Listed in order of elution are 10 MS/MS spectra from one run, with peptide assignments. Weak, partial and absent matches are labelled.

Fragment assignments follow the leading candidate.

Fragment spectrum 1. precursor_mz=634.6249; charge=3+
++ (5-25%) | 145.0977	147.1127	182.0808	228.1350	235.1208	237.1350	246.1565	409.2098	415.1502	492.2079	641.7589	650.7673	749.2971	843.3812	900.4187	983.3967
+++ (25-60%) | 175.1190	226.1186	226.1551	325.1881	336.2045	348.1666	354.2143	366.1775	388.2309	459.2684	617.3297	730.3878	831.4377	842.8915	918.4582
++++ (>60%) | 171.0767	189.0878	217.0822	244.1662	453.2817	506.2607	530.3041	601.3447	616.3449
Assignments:
- 175.1190: y1 +R
- 246.1565: y2 +A
- 388.2309: y4 +AA
- 459.2684: y5 +A
- 530.3041: y6 +A
- 601.3447: y7 +A
- 730.3878: y8 +E
- 831.4377: y9 +T
- 918.4582: y10 +S
- 842.8915: y16++
- 900.4187: y17++ +D
- 217.0822: b2 +TD
- 749.2971: b6
- 983.3967: b8 +PH
- 492.2079: b8++
- 650.7673: b11++ +STE
- 415.1502: b4-H2O
- 641.7589: b11-H2O++
- 189.0878: a2
- 235.1208: internal-PH
Match: TDSEC[Carbamidomethyl]RPHSTEAAAAAAR selected as M+1 99%
Modifications: carbamidomethylation on C5 | Calculated mass: 1899.8493 Da | Source protein: Chloride channel CLIC-like protein 1 (Clcc1, Q9WU61) | Taxon: Rattus norvegicus | Observed mass: 1900.853 Da (M+1 peak)

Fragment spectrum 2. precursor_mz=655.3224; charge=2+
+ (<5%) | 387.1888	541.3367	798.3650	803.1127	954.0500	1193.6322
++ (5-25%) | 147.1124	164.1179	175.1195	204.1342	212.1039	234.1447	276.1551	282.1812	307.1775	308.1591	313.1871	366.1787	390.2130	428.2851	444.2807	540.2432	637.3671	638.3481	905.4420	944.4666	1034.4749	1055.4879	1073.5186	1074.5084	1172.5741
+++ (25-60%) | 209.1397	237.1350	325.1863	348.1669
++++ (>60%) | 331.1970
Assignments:
- 147.1124: y1 +K
- 276.1551: y2 +E
- 944.4666: y9
- 1073.5186: y10 +E
- 1172.5741: y11 +V
- 237.1350: b2 +HV
- 366.1787: b3 +E
- 905.4420: b9
- 1034.4749: b10 +Q[Deamidated]
- 387.1888: y3-H2O
- 1055.4879: y10-H2O
- 348.1669: b3-H2O
- 209.1397: a2
Match: HVEPGNTAVQ[Deamidated]EK 80% / HVEPGN[Deamidated]TAVQEK 15%
Localization is not certain.
Source protein: Hydroxyacylglutathione hydrolase, mitochondrial (Hagh, O35952) | Taxon: Rattus norvegicus | Observed mass: 1308.630 Da

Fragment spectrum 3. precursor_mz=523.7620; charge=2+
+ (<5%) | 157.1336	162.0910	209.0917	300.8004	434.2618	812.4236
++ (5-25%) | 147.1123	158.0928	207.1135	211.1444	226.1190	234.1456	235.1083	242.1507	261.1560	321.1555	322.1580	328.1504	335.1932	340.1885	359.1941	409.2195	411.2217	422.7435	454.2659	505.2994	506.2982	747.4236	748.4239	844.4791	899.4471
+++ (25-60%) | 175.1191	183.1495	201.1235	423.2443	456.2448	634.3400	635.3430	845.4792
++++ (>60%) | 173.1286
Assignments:
- 147.1123: y1 +K
- 359.1941: y3 +PN[Deamidated]
- 456.2448: y4 +P
- 812.4236: y7 +LQD
- 899.4471: y8 +S
- 235.1083: b2 +FS
- 207.1135: a2
Match: FSLQDPPN[Deamidated]K 70%
Observed mass: 1045.509 Da

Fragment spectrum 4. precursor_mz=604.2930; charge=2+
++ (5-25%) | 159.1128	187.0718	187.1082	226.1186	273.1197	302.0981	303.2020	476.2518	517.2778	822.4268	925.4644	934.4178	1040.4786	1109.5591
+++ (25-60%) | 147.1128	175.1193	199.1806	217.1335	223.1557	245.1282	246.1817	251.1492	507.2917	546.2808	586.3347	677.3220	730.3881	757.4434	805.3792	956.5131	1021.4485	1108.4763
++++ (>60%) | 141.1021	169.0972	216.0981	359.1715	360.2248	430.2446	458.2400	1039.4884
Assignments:
- 147.1128: y1 +K
- 246.1817: y2 +V
- 1039.4884: y9
- 169.0972: b2 +[Delta:H(2)C(2)]-AA
- 226.1186: b3 +G
- 141.1021: a2
Match: [Delta:H(2)C(2)]-AAGC[Carbamidomethyl]DFTNVVK 80%
Observed mass: 1206.571 Da

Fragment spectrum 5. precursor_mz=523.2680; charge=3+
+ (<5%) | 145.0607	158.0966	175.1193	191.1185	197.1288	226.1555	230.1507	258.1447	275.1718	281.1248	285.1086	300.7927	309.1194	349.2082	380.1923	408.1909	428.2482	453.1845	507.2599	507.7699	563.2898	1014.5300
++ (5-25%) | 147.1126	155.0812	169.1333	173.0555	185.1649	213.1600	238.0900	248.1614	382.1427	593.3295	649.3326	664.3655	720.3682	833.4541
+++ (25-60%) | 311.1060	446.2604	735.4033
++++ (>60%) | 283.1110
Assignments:
- 147.1126: y1 +K
- 275.1718: y2 +Q
- 1014.5300: y8
- 507.7699: y8++
- 173.0555: b2 +GD
- 258.1447: y2-NH3
- 563.2898: y9-NH3++
- 309.1194: b4-H2O
- 408.1909: b5-H2O
- 145.0607: a2
Match: GDGPVQGVIH[Carbamidomethyl]FEQK 35%
Observed mass: 1566.782 Da

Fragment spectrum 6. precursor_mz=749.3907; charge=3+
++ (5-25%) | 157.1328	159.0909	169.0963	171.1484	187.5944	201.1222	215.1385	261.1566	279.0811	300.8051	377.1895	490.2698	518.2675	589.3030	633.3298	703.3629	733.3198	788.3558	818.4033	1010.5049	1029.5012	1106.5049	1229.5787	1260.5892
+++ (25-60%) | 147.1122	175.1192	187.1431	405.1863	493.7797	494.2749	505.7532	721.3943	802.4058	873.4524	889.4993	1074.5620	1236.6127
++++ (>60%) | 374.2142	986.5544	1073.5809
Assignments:
- 175.1192: y1 +R
- 374.2142: y3 +QA
- 889.4993: y8
- 986.5544: y9 +P
- 493.7797: y9++
- 1073.5809: y10 +S
- 405.1863: b4
- 518.2675: b5 +L
- 589.3030: b6 +A
- 703.3629: b7 +N
- 802.4058: b8 +V
- 873.4524: b9 +A
- 1010.5049: b10 +H
- 505.7532: b10++
- 1260.5892: b12 +YS
- 377.1895: a4
- 169.0963: internal-PA
Match: LN[Ammonia-loss]GHLANVAHYSPPAPHLQAR 70%
Observed mass: 2245.150 Da

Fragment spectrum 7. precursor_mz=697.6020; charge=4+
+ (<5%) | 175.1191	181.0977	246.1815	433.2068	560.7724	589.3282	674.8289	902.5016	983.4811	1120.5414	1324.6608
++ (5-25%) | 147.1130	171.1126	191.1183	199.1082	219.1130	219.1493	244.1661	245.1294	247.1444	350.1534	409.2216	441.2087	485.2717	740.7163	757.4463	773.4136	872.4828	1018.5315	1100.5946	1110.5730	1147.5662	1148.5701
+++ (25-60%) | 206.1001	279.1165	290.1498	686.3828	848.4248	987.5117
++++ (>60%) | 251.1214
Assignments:
- 147.1130: y1 +K
- 246.1815: y2 +V
- 589.3282: y6
- 686.3828: y7 +P
- 773.4136: y8 +S
- 872.4828: y9 +V
- 987.5117: y10 +D
- 1100.5946: y11 +I
- 1110.5730: y20++
- 740.7163: y20+++
- 279.1165: b2 +MF
- 350.1534: b3 +A
- 251.1214: a2
- 171.1126: internal-PT-CO
- 181.0977: internal-PT-H2O
- 191.1183: internal-FA-CO
- 199.1082: internal-PT
- 219.1130: internal-FA
- 245.1294: internal-FP
- 290.1498: internal-FAA
- 441.2087: internal-PGSAQ
Match: MFAAFPTTKTYFSH[Carbamidomethyl]IDVSPGSAQVK 40% / MFAAFPTTK[Carbamidomethyl]TYFSHIDVSPGSAQVK 30%
Localization is not certain.
Observed mass: 2786.379 Da

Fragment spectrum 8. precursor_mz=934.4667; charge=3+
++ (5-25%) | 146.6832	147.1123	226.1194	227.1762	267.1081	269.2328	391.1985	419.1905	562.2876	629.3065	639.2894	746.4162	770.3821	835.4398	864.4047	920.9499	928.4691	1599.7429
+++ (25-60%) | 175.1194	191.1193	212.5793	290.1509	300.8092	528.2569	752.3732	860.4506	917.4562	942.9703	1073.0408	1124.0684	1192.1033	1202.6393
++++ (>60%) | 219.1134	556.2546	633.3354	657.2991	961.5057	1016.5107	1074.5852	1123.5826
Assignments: -
Match: no confident match
Observed mass: 2800.378 Da

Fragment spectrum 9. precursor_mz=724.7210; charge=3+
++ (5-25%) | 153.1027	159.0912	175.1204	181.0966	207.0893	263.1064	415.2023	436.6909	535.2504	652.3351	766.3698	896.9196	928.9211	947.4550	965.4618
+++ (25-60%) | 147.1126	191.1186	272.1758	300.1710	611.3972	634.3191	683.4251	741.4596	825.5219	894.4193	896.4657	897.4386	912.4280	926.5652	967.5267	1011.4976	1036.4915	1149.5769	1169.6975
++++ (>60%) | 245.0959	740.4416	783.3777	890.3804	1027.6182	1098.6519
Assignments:
- 147.1126: y1 +K
- 611.3972: y5
- 825.5219: y7 +TI
- 926.5652: y8 +T
- 1027.6182: y9 +T
- 1098.6519: y10 +A
- 1169.6975: y11 +A
- 890.3804: b8
- 740.4416: y15-H2O++
- 436.6909: b8-H2O++
Match: H[Oxidation]C[Carbamidomethyl]LTFASGLAATTTITHLLK 35%
Observed mass: 2171.141 Da

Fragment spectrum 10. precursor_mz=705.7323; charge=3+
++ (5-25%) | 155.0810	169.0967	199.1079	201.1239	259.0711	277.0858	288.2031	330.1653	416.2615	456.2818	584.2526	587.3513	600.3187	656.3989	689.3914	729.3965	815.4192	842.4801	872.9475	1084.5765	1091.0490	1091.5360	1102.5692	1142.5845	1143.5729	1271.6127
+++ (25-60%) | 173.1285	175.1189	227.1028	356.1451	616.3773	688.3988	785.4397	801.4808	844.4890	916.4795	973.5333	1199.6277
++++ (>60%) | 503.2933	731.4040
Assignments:
- 587.3513: y7
- 688.3988: y8 +T
- 801.4808: y9 +I
- 729.3965: b6
- 842.4801: b7 +I
- 201.1239: y2-NH3
Match: [Carbamidomethyl]-KEPLFGISTGNIITGLAAGAK 20% / K[Carbamidomethyl]EPLFGISTGNIITGLAAGAK 15%
Localization is not certain.
Observed mass: 2114.175 Da

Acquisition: Organism: Rattus norvegicus. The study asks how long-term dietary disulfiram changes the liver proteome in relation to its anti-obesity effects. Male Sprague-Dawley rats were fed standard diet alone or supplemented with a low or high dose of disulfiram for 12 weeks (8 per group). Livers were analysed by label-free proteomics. Protease for the digest: trypsin. Note that the data were acquired on Q Exactive with HCD fragmentation.